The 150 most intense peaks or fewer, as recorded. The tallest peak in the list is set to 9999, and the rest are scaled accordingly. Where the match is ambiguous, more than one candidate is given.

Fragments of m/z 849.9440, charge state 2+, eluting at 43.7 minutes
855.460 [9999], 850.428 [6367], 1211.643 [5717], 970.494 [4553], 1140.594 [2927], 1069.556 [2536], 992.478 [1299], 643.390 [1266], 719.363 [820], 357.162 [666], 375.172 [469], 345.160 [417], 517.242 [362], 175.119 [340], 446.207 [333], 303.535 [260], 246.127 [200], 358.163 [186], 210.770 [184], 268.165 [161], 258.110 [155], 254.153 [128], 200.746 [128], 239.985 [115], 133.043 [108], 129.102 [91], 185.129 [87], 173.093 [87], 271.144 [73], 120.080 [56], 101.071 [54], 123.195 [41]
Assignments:
175.12 y1 +R
643.39 y6
855.46 y8 +PD
970.49 y9 +D
1069.56 y10 +V
1140.59 y11 +A
1211.64 y12 +A
375.17 b3 +ITC[+57.0215]
357.16 b3-18
185.13 internal-LA
345.16 internal-C[+57.0215]LA
446.21 internal-TC[+57.0215]LA
101.07 imm. Q
133.04 imm. C(cam)
358.16 b3-18 13C
Rank 1: ITC[+57.0215]LAAVDPDQVVAAR - very strong, 99%
Modifications: carbamidomethylation on C3; Molecular formula: C72H123N21O24S; Theoretical neutral mass: 1697.8771 Da; Precursor mass error: -2.1 ppm; Share of listed intensity explained: 74%; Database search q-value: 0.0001; Source protein: Uncharacterized protein (CHLRE_03g205800v5, A0A2K3DZ45); Location: 318-333; Stretches of unproven order: I1-C3, P9-D10, Q11-A15

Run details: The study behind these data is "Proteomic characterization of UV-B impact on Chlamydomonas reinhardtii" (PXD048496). The sample was obtained from Chlamydomonas reinhardtii. Experimental condition: material: cells, membrane-enriched pellet; treatment: control (UV-B blocked); time: 16 h; medium: High Salt Medium. Digestion: trypsin. Recorded on Q Exactive HF.